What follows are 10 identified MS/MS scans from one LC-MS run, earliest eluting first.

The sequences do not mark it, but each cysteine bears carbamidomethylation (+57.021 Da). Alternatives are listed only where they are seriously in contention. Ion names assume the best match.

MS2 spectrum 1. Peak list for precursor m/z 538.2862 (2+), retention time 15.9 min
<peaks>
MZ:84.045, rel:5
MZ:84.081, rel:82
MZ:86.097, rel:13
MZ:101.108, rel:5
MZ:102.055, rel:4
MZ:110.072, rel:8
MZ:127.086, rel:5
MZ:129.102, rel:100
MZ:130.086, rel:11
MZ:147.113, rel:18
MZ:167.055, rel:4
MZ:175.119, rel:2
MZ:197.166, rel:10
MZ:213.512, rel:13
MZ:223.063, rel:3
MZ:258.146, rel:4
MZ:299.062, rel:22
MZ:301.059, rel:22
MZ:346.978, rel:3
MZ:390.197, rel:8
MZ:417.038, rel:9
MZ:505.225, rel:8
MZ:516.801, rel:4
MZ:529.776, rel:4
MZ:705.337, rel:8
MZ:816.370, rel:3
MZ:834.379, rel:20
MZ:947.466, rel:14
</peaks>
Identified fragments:
| m/z | ion |
|---|---|
| 84.045 | E-H2O immonium |
| 84.081 | K-NH3 immonium |
| 86.097 | L/I immonium |
| 101.108 | a1+ |
| 102.055 | E immonium |
| 129.102 | y1-H2O+ |
| 130.086 | y1-NH3+ |
| 147.113 | y1+ |
| 258.146 | y2-H2O+ |
| 390.197 | y3+ |
| 505.225 | y4+ |
| 529.776 | p-NH3++ |
| 705.337 | y6+ |
| 816.370 | y7-H2O+ |
| 834.379 | y7+ |
| 947.466 | y8+ |
Peptide call: KIESIDNEK (very high, 99%)
Theoretical neutral mass: 1074.5557 Da
Cleavages seen: 6 of 8
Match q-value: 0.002
Taxon: Dreissena polymorpha
Order not shown by the fragments: S4-I5, N7-E8

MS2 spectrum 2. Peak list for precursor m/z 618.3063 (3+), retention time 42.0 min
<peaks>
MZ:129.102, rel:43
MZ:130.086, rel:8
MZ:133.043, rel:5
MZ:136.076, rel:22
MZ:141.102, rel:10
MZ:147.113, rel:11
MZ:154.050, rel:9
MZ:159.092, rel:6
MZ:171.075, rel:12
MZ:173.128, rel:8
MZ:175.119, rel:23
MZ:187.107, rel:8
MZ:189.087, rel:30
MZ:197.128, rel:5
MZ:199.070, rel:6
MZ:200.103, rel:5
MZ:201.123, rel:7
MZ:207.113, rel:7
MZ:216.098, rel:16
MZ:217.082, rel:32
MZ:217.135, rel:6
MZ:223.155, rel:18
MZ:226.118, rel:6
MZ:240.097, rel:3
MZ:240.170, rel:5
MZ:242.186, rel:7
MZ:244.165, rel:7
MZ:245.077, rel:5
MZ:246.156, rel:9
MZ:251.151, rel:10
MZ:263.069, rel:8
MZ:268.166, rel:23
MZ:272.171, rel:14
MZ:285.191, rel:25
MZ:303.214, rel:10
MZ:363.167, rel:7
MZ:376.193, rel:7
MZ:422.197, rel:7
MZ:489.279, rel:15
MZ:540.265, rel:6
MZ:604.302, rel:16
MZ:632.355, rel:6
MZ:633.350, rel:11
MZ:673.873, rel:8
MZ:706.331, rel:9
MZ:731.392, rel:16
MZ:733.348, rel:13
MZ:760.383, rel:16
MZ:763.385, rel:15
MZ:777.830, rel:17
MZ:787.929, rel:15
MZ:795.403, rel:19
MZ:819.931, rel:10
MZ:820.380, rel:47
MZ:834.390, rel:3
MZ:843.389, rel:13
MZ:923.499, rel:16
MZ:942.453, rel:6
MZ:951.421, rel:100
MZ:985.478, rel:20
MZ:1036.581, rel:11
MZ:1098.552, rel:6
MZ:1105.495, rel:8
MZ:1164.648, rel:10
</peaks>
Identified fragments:
| m/z | ion |
|---|---|
| 133.043 | C(cam) immonium |
| 175.119 | y1+ |
| 217.082 | a2+ |
| 245.077 | b2+ |
| 422.197 | y8++ |
| 633.350 | y12++ |
| 706.331 | y7+ |
| 733.348 | b13++ |
| 843.389 | y8+ |
| 942.453 | y9+ |
Peptide call: DEQQSPILVHCSAGVGR (high, 90%)
Theoretical neutral mass: 1851.8897 Da
Cleavages seen: 7 of 16
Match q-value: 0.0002
Order not shown by the fragments: D1-E2, Q3-S5, P6-L8, C11-A13, G14-G16

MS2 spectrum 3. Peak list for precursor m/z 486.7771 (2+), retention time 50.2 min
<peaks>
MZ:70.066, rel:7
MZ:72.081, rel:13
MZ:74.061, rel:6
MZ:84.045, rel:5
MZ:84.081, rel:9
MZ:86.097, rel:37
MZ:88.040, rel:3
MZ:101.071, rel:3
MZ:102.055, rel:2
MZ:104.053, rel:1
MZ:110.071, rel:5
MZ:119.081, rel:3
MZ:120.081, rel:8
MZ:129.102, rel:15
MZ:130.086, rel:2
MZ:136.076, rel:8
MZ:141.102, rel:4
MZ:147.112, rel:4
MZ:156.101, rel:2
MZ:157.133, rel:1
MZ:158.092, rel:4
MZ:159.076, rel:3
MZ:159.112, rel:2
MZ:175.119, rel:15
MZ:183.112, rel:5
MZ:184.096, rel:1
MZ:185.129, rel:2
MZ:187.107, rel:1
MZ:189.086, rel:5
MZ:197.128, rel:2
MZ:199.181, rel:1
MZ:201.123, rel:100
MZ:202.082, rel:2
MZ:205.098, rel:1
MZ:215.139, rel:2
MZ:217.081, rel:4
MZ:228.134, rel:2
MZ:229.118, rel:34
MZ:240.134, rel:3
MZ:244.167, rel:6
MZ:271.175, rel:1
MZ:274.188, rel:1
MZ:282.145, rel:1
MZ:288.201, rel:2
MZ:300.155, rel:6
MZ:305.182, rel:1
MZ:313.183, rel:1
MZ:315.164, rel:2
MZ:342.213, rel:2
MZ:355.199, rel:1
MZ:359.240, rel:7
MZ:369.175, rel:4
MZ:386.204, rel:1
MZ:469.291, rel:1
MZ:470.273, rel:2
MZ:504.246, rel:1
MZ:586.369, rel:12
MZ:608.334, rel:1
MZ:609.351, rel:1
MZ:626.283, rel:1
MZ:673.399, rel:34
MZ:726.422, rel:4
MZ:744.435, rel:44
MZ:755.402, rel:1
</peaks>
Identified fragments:
| m/z | ion |
|---|---|
| 72.081 | V immonium |
| 84.045 | Q-NH3 immonium |
| 86.097 | L/I immonium |
| 88.040 | a1+ |
| 101.071 | Q immonium |
| 157.133 | int. LA-CO |
| 158.092 | y1-NH3+ |
| 159.076 | int. AS |
| 159.112 | int. SV-CO |
| 175.119 | y1+ |
| 185.129 | int. LA |
| 187.107 | int. SV |
| 201.123 | a2+ |
| 228.134 | int. VQ |
| 229.118 | b2+ |
| 271.175 | y2-NH3+ |
| 282.145 | b3-H2O+ |
| 288.201 | y2+ |
| 300.155 | b3+ |
| 315.164 | int. SVQ |
| 342.213 | y3-NH3+ |
| 359.240 | y3+ |
| 369.175 | b4-H2O+ |
| 386.204 | int. ASVQ |
| 469.291 | y4-H2O+ |
| 470.273 | y4-NH3+ |
| 586.369 | y5+ |
| 673.399 | y6+ |
| 726.422 | y7-H2O+ |
| 744.435 | y7+ |
Peptide call: DLASVQALR (high, 95%)
Theoretical neutral mass: 971.5400 Da
Cleavages seen: 6 of 8
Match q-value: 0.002
Taxon: Dreissena polymorpha
Order not shown by the fragments: D1-L2, V5-Q6

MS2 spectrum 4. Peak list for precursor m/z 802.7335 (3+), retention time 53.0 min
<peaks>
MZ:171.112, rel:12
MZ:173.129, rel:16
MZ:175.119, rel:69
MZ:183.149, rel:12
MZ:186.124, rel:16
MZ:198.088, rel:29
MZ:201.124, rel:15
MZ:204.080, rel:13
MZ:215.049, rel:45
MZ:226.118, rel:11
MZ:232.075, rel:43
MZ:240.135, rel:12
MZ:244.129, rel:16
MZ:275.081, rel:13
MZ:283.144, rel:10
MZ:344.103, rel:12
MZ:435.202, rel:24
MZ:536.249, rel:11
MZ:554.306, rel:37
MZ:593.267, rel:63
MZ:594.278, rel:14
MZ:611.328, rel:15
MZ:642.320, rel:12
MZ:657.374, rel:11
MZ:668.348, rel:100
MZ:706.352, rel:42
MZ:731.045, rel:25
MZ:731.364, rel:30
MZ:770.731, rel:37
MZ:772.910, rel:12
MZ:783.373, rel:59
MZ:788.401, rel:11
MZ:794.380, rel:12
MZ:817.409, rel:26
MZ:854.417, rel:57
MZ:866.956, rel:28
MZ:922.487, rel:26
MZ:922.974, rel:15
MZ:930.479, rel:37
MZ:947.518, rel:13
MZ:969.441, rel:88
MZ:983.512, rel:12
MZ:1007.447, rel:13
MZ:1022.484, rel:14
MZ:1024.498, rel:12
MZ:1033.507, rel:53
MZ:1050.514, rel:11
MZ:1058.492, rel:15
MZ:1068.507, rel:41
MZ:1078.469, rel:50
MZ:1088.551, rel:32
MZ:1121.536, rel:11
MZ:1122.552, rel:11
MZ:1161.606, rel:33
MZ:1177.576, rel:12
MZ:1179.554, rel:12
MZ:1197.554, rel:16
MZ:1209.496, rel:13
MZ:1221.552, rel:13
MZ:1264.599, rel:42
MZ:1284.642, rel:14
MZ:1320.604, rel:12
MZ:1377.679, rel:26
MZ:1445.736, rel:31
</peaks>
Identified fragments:
| m/z | ion |
|---|---|
| 204.080 | a2+ |
| 226.118 | int. SVG-H2O |
| 232.075 | b2+ |
| 244.129 | int. SVG |
| 275.081 | int. CGG |
| 435.202 | y3+ |
| 536.249 | y4+ |
| 593.267 | y5+ |
| 706.352 | y6+ |
| 772.910 | y14++ |
| 788.401 | y7-NH3+ |
| 866.956 | y16++ |
| 922.487 | y17-NH3++ |
| 1033.507 | y9+ |
| 1121.536 | b22-H2O++ |
| 1161.606 | y10+ |
| 1445.736 | y13+ |
Peptide call: ACGGSIQTSVGNLKNNVLGTCQK (high, 90%)
Theoretical neutral mass: 2405.1791 Da
Cleavages seen: 10 of 22
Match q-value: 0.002
Taxon: Dreissena polymorpha
Order not shown by the fragments: A1-C2, G3-Q7, T8-S9, G11-L13, N15-V17, C21-K23

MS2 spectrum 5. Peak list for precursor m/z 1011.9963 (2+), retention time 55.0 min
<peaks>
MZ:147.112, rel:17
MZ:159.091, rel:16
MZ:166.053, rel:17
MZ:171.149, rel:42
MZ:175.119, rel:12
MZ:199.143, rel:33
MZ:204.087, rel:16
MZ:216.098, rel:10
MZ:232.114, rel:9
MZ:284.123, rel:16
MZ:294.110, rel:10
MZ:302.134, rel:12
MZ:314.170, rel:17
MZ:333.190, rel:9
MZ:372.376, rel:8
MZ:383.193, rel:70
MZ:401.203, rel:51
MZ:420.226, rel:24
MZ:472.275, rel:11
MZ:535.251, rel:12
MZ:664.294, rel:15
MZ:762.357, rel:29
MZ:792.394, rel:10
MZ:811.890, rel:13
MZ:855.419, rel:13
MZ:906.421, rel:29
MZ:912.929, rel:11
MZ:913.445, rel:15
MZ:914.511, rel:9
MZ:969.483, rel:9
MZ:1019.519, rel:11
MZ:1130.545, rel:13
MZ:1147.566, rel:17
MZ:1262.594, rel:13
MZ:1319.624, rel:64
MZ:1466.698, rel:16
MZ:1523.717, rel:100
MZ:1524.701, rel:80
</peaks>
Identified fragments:
| m/z | ion |
|---|---|
| 147.112 | y1+ |
| 159.091 | W immonium |
| 171.149 | a2+ |
| 199.143 | b2+ |
| 284.123 | int. VDS-H2O |
| 302.134 | int. VDS |
| 314.170 | b3+ |
| 333.190 | y2+ |
| 383.193 | b4-H2O+ |
| 401.203 | b4+ |
| 420.226 | y3+ |
| 535.251 | y4+ |
| 664.294 | y5+ |
| 762.357 | y13++ |
| 792.394 | y6+ |
| 811.890 | y14++ |
| 855.419 | y15++ |
| 906.421 | y7+ |
| 912.929 | y16++ |
| 1019.519 | y8+ |
| 1130.545 | y9-NH3+ |
| 1147.566 | y9+ |
| 1262.594 | y10+ |
| 1319.624 | y11+ |
| 1466.698 | y12+ |
| 1523.717 | y13+ |
Peptide call: VVDSVGFGDQINKEDSWK (very high, 99%)
Theoretical neutral mass: 2021.9694 Da
Cleavages seen: 16 of 17
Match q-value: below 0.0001
Taxon: Dreissena polymorpha
Order not shown by the fragments: none

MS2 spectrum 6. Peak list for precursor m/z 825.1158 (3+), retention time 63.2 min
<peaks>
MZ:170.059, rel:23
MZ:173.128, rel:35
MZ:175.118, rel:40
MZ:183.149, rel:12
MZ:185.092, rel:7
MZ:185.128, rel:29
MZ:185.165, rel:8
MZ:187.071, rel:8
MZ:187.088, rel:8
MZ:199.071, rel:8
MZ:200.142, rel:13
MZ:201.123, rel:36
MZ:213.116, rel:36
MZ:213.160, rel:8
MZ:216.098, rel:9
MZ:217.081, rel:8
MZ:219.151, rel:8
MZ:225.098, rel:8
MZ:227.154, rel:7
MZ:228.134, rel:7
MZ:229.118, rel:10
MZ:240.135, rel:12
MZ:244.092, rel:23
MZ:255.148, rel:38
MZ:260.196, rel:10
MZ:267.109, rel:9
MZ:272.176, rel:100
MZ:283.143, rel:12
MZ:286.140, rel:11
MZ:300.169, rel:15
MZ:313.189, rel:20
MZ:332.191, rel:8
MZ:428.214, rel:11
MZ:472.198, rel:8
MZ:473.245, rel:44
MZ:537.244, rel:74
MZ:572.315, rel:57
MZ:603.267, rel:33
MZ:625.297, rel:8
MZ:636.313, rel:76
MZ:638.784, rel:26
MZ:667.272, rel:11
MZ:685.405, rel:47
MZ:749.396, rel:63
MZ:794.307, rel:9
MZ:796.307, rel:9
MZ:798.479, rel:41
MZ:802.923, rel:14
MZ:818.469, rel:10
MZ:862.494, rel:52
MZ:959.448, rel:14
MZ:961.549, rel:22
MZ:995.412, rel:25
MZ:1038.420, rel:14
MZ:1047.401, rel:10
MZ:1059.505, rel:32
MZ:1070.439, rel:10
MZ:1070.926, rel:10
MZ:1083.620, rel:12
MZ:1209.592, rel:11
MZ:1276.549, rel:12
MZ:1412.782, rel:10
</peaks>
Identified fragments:
| m/z | ion |
|---|---|
| 175.118 | y1+ |
| 185.128 | b2+ |
| 286.140 | int. DIG |
| 313.189 | b3+ |
| 428.214 | b4+ |
| 473.245 | y5-CH4SO+ |
| 537.244 | y5+ |
| 572.315 | y6-CH4SO+ |
| 636.313 | y6+ |
| 749.396 | y7+ |
| 798.479 | y8-CH4SO+ |
| 961.549 | y9+ |
| 1083.620 | y11-CH4SO+ |
| 1412.782 | y14-CH4SO+ |
Peptide call: ALQDAEIKKTDIGEVLLVGGM[Oxidation]TR (high, 90%)
Theoretical neutral mass: 2472.3258 Da
Cleavages seen: 8 of 22
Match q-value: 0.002
Taxon: Dreissena polymorpha
Order not shown by the fragments: A1-L2, A5-E14, V15-L16, G19-T22

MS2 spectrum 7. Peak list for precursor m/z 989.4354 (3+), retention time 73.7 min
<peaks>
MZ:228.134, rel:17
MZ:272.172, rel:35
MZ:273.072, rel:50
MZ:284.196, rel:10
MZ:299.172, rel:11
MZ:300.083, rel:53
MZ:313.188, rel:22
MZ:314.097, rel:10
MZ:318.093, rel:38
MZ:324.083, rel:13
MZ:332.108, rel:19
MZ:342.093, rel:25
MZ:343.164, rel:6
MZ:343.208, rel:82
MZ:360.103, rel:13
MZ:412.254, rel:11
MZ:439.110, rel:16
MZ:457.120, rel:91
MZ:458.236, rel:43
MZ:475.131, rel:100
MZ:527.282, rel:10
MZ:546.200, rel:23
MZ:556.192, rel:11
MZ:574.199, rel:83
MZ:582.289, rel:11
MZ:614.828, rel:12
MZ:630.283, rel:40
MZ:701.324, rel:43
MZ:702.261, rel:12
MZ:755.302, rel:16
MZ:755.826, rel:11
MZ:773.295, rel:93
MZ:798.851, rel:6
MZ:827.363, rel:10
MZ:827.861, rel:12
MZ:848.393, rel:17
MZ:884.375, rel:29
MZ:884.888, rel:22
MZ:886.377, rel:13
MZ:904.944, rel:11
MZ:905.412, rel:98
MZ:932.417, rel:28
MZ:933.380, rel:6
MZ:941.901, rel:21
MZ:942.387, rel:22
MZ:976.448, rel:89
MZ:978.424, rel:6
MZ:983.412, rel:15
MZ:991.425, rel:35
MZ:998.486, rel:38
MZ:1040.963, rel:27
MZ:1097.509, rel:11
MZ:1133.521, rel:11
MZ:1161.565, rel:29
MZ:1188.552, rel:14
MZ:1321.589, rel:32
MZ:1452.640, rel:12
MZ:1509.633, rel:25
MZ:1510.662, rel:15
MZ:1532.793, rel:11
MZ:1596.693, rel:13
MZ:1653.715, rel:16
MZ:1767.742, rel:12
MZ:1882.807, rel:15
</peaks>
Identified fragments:
| m/z | ion |
|---|---|
| 272.172 | y2+ |
| 273.072 | b2+ |
| 300.083 | int. DSD-H2O |
| 318.093 | int. DSD |
| 332.108 | a3+ |
| 342.093 | b3-H2O+ |
| 343.164 | int. LDN |
| 343.208 | y3+ |
| 360.103 | b3+ |
| 457.120 | b4-H2O+ |
| 458.236 | y4+ |
| 475.131 | b4+ |
| 630.283 | y6+ |
| 701.324 | y7+ |
| 798.851 | y16++ |
| 848.393 | y8+ |
| 905.412 | y9+ |
| 976.448 | y10+ |
| 1452.640 | y14+ |
| 1596.693 | y16+ |
Peptide call: [Acetyl]-DDSDFPPIVLDNGSGMCKAGFAGDDAPR (high, 90%)
Theoretical neutral mass: 2965.2858 Da
Cleavages seen: 13 of 27
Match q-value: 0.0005
Taxon: Dreissena polymorpha
Order not shown by the fragments: D1-D2, F5-N12, G13-S14, G15-K18, G23-D24, P27-R28

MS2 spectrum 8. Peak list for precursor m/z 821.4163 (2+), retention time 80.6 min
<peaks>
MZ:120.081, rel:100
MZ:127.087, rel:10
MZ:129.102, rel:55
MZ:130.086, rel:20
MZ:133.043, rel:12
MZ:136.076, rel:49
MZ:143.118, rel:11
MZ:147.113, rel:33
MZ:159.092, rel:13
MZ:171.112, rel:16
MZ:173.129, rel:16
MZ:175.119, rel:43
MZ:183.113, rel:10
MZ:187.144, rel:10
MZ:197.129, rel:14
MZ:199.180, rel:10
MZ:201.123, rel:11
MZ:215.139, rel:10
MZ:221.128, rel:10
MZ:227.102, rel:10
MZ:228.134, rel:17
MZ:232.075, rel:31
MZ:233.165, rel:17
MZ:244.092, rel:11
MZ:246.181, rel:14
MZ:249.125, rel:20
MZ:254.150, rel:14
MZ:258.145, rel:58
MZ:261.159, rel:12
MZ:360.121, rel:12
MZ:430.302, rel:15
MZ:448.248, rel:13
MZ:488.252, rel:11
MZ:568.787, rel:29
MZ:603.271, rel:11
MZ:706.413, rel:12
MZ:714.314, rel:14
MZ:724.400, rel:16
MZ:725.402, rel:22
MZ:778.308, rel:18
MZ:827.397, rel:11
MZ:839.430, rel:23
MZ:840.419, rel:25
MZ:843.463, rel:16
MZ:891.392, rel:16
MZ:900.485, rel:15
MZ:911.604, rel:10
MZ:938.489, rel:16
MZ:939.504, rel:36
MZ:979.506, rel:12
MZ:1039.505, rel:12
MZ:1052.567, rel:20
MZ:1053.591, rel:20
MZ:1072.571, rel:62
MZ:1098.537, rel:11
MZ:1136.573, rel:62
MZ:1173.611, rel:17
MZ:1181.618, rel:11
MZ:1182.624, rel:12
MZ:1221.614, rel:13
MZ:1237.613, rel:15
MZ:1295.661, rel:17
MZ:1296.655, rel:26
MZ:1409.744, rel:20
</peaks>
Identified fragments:
| m/z | ion |
|---|---|
| 120.081 | F immonium |
| 129.102 | y1-H2O+ |
| 130.086 | y1-NH3+ |
| 147.113 | y1+ |
| 246.181 | y2+ |
| 258.145 | b3+ |
| 360.121 | int. PDM[Oxidation] |
| 430.302 | y4+ |
| 488.252 | b5-H2O+ |
| 568.787 | y10++ |
| 706.413 | y6+ |
| 1039.505 | y9+ |
| 1072.571 | y10-CH4SO+ |
| 1136.573 | y10+ |
| 1173.611 | y11-CH4SO+ |
| 1237.613 | y11+ |
Peptide call: SGLFTPDM[Oxidation]AFEAIVK (very high, 98%)
Theoretical neutral mass: 1640.8120 Da
Cleavages seen: 8 of 14
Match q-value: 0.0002
Taxon: Dreissena polymorpha
Order not shown by the fragments: S1-L3, D7-A9, F10-E11, A12-I13

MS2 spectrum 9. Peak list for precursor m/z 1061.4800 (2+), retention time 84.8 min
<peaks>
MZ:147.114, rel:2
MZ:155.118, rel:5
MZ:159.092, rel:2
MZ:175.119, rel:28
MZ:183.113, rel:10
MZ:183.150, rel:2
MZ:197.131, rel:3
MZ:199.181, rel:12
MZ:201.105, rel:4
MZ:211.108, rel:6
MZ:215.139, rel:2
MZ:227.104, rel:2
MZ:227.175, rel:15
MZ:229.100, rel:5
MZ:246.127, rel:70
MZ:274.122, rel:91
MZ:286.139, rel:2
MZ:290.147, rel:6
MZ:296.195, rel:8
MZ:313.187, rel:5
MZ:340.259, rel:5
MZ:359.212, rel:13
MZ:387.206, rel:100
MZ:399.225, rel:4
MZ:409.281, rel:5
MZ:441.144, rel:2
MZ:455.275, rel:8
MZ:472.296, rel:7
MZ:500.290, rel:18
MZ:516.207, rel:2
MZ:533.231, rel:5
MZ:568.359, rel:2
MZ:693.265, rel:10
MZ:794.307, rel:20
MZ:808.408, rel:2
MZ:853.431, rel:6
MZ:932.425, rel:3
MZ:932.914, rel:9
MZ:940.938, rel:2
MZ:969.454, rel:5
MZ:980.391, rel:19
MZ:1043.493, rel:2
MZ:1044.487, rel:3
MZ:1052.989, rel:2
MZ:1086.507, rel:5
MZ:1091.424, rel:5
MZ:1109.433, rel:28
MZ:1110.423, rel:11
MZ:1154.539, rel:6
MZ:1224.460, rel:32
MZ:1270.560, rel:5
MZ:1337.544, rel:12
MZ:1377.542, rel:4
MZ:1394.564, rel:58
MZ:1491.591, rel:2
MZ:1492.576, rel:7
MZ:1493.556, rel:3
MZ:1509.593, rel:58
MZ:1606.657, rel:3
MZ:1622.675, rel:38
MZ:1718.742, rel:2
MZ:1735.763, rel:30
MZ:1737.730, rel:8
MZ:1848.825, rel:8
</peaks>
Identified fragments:
| m/z | ion |
|---|---|
| 159.092 | W immonium |
| 175.119 | y1+ |
| 199.181 | int. LI-CO |
| 227.175 | int. LI |
| 246.127 | a2+ |
| 274.122 | b2+ |
| 286.139 | int. LDG |
| 290.147 | y2+ |
| 340.259 | int. LIL |
| 359.212 | a3+ |
| 387.206 | b3+ |
| 399.225 | int. LLDG |
| 472.296 | a4+ |
| 500.290 | b4+ |
| 516.207 | y4-NH3+ |
| 533.231 | y4+ |
| 693.265 | y5+ |
| 794.307 | y6+ |
| 980.391 | y7+ |
| 1091.424 | y8-H2O+ |
| 1109.433 | y8+ |
| 1224.460 | y9+ |
| 1337.544 | y10+ |
| 1377.542 | y11-NH3+ |
| 1394.564 | y11+ |
| 1491.591 | y12-H2O+ |
| 1492.576 | y12-NH3+ |
| 1509.593 | y12+ |
| 1622.675 | y13+ |
| 1718.742 | y14-NH3+ |
| 1735.763 | y14+ |
Peptide call: CLILLDGLDEWTCNEDR (very high, 99%)
Theoretical neutral mass: 2120.9507 Da
Cleavages seen: 14 of 16
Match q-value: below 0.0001
Taxon: Dreissena polymorpha
Order not shown by the fragments: C1-L2, N14-E15

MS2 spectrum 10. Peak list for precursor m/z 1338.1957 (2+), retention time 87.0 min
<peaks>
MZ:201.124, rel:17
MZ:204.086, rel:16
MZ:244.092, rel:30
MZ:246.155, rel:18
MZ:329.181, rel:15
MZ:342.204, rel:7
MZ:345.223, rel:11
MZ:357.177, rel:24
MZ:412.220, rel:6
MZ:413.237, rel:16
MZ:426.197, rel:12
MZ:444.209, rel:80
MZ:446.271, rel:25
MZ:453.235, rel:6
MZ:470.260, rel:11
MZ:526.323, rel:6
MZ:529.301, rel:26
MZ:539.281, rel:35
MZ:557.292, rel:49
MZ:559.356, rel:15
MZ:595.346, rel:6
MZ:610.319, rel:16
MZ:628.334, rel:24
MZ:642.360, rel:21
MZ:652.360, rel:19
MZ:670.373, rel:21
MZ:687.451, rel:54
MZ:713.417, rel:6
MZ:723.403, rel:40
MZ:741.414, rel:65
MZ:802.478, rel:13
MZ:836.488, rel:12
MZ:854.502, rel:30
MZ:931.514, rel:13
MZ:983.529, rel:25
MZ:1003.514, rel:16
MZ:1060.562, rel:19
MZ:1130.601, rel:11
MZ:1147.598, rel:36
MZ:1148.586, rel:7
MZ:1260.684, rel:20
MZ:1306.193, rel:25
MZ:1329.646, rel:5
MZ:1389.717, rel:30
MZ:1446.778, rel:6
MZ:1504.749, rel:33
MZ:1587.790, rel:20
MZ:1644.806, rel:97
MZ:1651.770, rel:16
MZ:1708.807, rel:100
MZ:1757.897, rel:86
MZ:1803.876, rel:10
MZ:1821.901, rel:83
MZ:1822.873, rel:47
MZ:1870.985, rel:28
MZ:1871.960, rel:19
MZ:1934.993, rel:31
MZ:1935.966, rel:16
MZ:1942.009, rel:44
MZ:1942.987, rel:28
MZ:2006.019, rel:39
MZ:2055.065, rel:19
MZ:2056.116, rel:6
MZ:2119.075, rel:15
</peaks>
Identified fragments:
| m/z | ion |
|---|---|
| 201.124 | b2+ |
| 244.092 | int. QD |
| 246.155 | y2+ |
| 329.181 | b3+ |
| 342.204 | int. DII |
| 345.223 | y3+ |
| 357.177 | int. LQD |
| 413.237 | int. DIIA |
| 426.197 | b4-H2O+ |
| 444.209 | b4+ |
| 446.271 | y4+ |
| 470.260 | int. LQDI |
| 529.301 | a5+ |
| 539.281 | b5-H2O+ |
| 557.292 | b5+ |
| 559.356 | y5+ |
| 652.360 | b6-H2O+ |
| 670.373 | b6+ |
| 687.451 | y6+ |
| 713.417 | a7+ |
| 723.403 | b7-H2O+ |
| 741.414 | b7+ |
| 802.478 | y7+ |
| 836.488 | b8-H2O+ |
| 854.502 | b8+ |
| 931.514 | y8+ |
| 1003.514 | y18++ |
| 1060.562 | y9+ |
| 1147.598 | y10+ |
| 1260.684 | y11+ |
| 1306.193 | p-CH4SO++ |
| 1389.717 | y12+ |
| 1504.749 | y13+ |
| 1587.790 | y14-CH4SO+ |
| 1644.806 | y15-CH4SO+ |
| 1651.770 | y14+ |
| 1708.807 | y15+ |
| 1757.897 | y16-CH4SO+ |
| 1803.876 | y16-H2O+ |
| 1821.901 | y16+ |
| 1870.985 | y17-CH4SO+ |
| 1934.993 | y17+ |
| 1942.009 | y18-CH4SO+ |
| 2006.019 | y18+ |
| 2119.075 | y19+ |
Peptide call: SLQDIIAILGM[Oxidation]DELSEEDKLTVAR (very high, 99%)
Theoretical neutral mass: 2674.3735 Da
Cleavages seen: 21 of 23
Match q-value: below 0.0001
Order not shown by the fragments: S1-L2, A23-R24

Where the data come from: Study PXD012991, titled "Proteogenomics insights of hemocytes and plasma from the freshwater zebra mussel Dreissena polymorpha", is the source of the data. Organism(s): Dreissena polymorpha. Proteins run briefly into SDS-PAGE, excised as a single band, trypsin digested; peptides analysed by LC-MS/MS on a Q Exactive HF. The protease used was trypsin.